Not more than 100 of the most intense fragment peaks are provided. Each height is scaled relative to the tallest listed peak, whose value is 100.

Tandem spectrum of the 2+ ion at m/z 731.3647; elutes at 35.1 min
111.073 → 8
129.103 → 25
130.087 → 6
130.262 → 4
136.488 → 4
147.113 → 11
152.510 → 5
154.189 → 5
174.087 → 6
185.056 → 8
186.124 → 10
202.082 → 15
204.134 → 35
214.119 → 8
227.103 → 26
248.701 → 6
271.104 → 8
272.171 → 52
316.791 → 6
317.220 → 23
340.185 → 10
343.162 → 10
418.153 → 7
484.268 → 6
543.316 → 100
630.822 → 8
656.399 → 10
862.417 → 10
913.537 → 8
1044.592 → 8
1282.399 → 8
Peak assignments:
- y1 +K, 147.113
- y2 +G, 204.134
- y3 +I, 317.220
- y5 +PE, 543.316
- y6 +I, 656.399
- y8 +EK, 913.537
- y11^2+ +SEM, 630.822
- b2 +NS, 202.082
- b4 +SE, 418.153
- y1-H2O, 129.103
- y1-NH3, 130.087
- y2-H2O, 186.124
- b2-NH3, 185.056
- b3-H2O, 271.104
- a2, 174.087
- internal PE, 227.103
- internal IPE, 340.185
Proposed peptide: NSSEMEKIPEIGK
Probability correct: 99%
Modifications: none; Share of listed intensity explained: 69%; Backbone bonds with an ion: 8 of 12; Source protein: C-type lectin domain family 12 member A (CLEC12A, Q5QGZ9); Measured neutral mass: 1460.715 Da; Stretches of unproven order: N1-S2, S3-E4, E6-K7, P9-E10

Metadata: Origin (species): Homo sapiens. Method used for fragmentation: HCD.